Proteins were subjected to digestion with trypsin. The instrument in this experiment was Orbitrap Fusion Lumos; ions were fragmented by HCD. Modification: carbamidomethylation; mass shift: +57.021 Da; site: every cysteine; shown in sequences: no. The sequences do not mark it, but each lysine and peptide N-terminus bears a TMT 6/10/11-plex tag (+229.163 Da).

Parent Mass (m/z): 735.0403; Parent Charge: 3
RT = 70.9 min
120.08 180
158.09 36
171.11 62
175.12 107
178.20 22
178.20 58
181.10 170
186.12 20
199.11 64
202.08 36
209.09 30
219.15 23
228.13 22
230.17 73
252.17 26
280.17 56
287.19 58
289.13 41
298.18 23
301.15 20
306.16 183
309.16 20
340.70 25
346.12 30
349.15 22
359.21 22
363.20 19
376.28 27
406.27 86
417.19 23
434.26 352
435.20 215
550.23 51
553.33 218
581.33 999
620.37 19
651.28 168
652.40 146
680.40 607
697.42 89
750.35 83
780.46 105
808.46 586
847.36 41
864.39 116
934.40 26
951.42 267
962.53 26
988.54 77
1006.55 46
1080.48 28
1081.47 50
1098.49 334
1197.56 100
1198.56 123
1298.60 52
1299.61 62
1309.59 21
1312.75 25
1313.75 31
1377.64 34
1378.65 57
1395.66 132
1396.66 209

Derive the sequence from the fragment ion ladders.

Precursor m/z = 735.0403, charge = 3+, neutral mass = 2202.099 Da.

From the C-terminus, the y series, with water plus one proton (19.018) as its origin:
y1 175.12: +156.10 = R
y2 306.16: +131.04 = M
y3 435.20: +129.04 = E
y4 550.23: +115.03 = D
y5 651.28: +101.05 = T
y6 750.35: +99.07 = V
y7 864.39: +114.04 = N
y8 951.42: +87.03 = S
y9 1098.49: +147.07 = F
y10 1197.56: +99.07 = V
y11 1298.60: +101.04 = T
y12 1395.66: +97.06 = P
Gap from the last y ion to MH+: 807.45 = a stretch that the mass alone does not identify

b series, reading in from the N-terminus, initial value a proton (1.007):
b1 287.19: +286.18 = G with the terminal +229.16
b2 434.26: +147.07 = F
b3 581.33: +147.07 = F
b4 680.40: +99.07 = V
b5 808.46: +128.06 = Q
b7 1006.55: +198.09 = a gap that may be P + T (this step gives no order)

GFFVQPTVFSNVTDEMR, calculated mass 2202.098 Da, is the peptide that was matched.

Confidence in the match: 0.99
Matched peaks: y1 = 175.12 | y2 = 306.16 | y3 = 435.20 | y4 = 550.23 | y5 = 651.28 | y6 = 750.35 | y7 = 864.39 | y8 = 951.42 | y9 = 1098.49 | y10 = 1197.56 | y11 = 1298.60 | y12 = 1395.66 | b1 = 287.19 | b2 = 434.26 | b3 = 581.33 | b4 = 680.40 | b5 = 808.46 | b7 = 1006.55 | y1-NH3 = 158.09 | y2-NH3 = 289.13 | y3-H2O = 417.19 | y7-NH3 = 847.36 | y8-NH3 = 934.40 | y9-H2O = 1080.48 | y9-NH3 = 1081.47 | y12-H2O = 1377.64 | b7-H2O = 988.54 | a2 = 406.27 | a3 = 553.33 | a4 = 652.40 | a5 = 780.46 | int(PT-CO) = 171.11 | int(PT-H2O) = 181.10 | int(PT) = 199.11 | int(SN) = 202.08 | int(VQ) = 228.13 | int(PTV-H2O) = 280.17 | int(PTV) = 298.18 | int(SNV) = 301.15 | int(TDE) = 346.12 | int(FSN) = 349.15 | imm. F = 120.08 | whole tag = 230.17 | y10 iso1 = 1198.56 | y11 iso1 = 1299.61 | y12-H2O iso1 = 1378.65 | y12 iso1 = 1396.66